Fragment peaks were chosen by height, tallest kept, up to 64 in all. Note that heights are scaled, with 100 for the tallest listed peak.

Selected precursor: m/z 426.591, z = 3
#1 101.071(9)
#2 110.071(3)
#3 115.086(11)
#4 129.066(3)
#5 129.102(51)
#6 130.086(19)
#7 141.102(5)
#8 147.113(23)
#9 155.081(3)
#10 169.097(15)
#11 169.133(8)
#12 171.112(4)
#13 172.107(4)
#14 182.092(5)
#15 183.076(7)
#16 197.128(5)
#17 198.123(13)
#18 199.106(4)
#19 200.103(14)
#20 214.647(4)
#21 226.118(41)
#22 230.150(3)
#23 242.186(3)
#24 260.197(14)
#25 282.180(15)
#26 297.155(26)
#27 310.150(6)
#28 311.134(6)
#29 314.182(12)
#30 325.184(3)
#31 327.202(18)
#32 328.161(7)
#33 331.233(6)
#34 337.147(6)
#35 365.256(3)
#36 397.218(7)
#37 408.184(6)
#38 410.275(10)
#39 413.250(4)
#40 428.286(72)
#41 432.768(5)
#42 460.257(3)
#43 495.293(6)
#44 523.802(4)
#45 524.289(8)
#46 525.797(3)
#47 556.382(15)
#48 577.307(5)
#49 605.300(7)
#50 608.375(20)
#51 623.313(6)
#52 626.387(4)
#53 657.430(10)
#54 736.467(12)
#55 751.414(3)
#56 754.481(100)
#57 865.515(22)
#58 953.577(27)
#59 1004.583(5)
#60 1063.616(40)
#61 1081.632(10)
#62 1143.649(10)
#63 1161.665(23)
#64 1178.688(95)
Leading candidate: VPQAQPTKPALK (very strong, 99%)
Molecular formula: C58H100N16O16
Calculated mass: 1276.7503 Da
Intensity explained: 86%
Bond coverage: 10 of 11
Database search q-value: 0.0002
Order not shown by the fragments: A4-Q5
Peak identities:
  101.071 imm Q
  129.102 y1-H2O
  130.086 y1-NH3
  141.102 int(PA-CO)
  147.113 y1
  169.097 int(PA)
  169.133 a2
  171.112 int(PT-CO)
  172.107 int(QA-CO)
  197.128 b2
  198.123 int(PQ-CO)
  199.106 int(PT)
  200.103 int(QA)
  214.647 y4++
  226.118 int(PQ)
  230.150 int(TK)
  242.186 y2-H2O
  260.197 y2
  282.180 int(PAL)
  297.155 int(PQA)
  325.184 b3
  327.202 int(PTK)
  328.161 int(QAQ)
  331.233 y3
  410.275 y4-H2O
  428.286 y4
  432.768 y8-H2O++
  495.293 int(PTKPA)
  556.382 y5
  608.375 int(PTKPAL)
  623.313 int(PQAQPT)
  657.430 y6
  736.467 y7-H2O
  754.481 y7
  865.515 y8-NH3
  953.577 y9
  1063.616 y10-H2O
  1081.632 y10
  1161.665 y11-NH3
  1178.688 y11

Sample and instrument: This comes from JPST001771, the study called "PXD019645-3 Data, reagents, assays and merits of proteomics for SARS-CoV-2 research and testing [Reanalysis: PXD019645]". The sample: material: cells. The proteins were cleaved with trypsin. Instrument = Orbitrap Fusion Lumos.